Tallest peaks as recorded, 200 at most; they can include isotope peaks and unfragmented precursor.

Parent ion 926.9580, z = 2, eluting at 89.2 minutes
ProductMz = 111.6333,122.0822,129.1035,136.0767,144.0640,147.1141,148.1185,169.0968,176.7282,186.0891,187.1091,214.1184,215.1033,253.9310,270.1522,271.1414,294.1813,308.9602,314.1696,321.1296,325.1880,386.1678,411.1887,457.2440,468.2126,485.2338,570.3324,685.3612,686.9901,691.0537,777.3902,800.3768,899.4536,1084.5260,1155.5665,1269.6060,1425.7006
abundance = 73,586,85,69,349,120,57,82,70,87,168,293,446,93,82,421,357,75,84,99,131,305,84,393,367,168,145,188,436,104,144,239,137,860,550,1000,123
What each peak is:
- y1+, 147.11
- y2+, 294.18
- y3+, 457.24
- y4+, 570.33
- y5+, 685.36
- y6+, 800.38
- y7+, 899.45
- y9+, 1084.53
- y10+, 1155.57
- y11+, 1269.61
- y13+, 1425.70
- b2+, 215.10
- b3+, 314.17
- b5+, 485.23
- y1-H2O+, 129.10
- b4-NH3+, 411.19
- b5-NH3+, 468.21
- a2+, 187.11
- int. NA, 186.09
- int. VN, 214.12
- int. VNG, 271.14
- int. DVNG, 386.17
- immonium Y, 136.08
Peptide matches: {"VDVNGVNAGQVDDLYFK": "very high"}
Molecular formula: C82H125N21O28; Error: +0.6 ppm; Intensity explained: 74%; Cleavages seen: 14 of 16; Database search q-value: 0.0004; Protein: 60S ribosomal protein L6 (GSPATT00006328001, A0C4W2); Residues: 76-92; Taxon: Paramecium tetraurelia; Measured neutral mass: 1851.901 Da; Order not shown by the fragments: V1-D2, G9-Q10

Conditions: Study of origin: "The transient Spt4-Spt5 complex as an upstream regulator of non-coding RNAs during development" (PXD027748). The sample comes from Paramecium tetraurelia. Sample details: material: whole-cell extract; time: beginning of sexual cycle (meiosis); medium: WGP medium, then starved; extract: anti-FLAG immunoprecipitate. The peptides result from digestion with trypsin. MS used: Q Exactive.